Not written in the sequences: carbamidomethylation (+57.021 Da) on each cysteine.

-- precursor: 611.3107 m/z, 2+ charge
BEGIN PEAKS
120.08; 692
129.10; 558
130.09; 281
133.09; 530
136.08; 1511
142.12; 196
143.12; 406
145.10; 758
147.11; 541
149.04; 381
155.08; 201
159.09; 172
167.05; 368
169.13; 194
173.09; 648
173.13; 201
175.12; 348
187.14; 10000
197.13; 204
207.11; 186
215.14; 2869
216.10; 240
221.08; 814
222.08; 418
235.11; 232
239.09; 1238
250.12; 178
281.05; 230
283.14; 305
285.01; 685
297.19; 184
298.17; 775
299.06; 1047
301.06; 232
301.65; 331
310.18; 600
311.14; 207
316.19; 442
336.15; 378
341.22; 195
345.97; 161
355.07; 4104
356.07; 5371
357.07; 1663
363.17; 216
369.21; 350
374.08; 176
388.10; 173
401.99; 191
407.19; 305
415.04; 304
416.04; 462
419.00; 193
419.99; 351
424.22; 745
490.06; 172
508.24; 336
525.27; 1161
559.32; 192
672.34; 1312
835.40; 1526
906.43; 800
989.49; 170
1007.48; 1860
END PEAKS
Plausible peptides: {"TLTAYFTNYK": "99%"}
Mods: none; Precursor mass error: -0.7 ppm; Matched intensity: 58%; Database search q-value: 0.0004; Neutral mass: 1220.607 Da
Annotation:
- immonium F, 120.08
- y1-H2O, 129.10
- y1-NH3, 130.09
- immonium Y, 136.08
- int. TA-CO, 145.10
- y1, 147.11
- int. TA-H2O, 155.08
- int. TA, 173.09
- a2, 187.14
- b2-H2O, 197.13
- int. AY-CO, 207.11
- b2, 215.14
- int. TN, 216.10
- int. AY, 235.11
- int. YF-CO, 283.14
- b3-H2O, 298.17
- y2, 310.18
- int. YF, 311.14
- b3, 316.19
- int. TAY, 336.15
- int. FTN, 363.17
- b4-H2O, 369.21
- y3-NH3, 407.19
- y3, 424.22
- y4-NH3, 508.24
- y4, 525.27
- y5, 672.34
- y6, 835.40
- y7, 906.43
- y8, 1007.48

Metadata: Enzyme: trypsin. Precursors were fragmented using HCD; instrument: Q Exactive HF.